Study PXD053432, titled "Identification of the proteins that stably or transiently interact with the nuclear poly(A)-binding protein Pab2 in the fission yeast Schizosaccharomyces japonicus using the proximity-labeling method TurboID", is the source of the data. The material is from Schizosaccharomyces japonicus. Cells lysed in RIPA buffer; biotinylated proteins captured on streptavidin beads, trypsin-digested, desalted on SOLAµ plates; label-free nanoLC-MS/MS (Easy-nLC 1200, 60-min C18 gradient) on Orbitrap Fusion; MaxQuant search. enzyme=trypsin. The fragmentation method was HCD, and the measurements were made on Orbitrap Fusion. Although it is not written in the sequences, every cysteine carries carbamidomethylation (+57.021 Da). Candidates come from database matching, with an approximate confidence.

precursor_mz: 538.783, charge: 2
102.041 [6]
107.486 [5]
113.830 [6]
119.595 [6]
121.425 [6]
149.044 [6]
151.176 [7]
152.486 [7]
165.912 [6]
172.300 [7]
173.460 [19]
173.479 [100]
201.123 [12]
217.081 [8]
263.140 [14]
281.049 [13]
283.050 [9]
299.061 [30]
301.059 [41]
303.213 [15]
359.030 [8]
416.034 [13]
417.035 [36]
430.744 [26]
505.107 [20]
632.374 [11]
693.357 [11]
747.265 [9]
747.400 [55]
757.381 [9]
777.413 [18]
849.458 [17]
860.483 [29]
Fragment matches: 217.081 is b2 | 303.213 is y2 | 430.744 is y7²⁺ | 632.374 is y5 | 747.400 is y6 | 860.483 is y7
Proposed peptide: TDIDLTDKR (near certain)
Mods: none
Molecular formula: C44H77N13O18
Calculated monoisotopic mass: 1075.5510 Da
Share of listed intensity explained: 25%
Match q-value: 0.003
Protein match: Phosphoglycerate kinase (pgk1, B6K4U7)
Position in protein: 10-18
Organism: Schizosaccharomyces japonicus
Neutral mass: 1075.551 Da
Cleavage: one end was not made by the enzyme
Order not shown by the fragments: T1-D2, L5-D7, K8-R9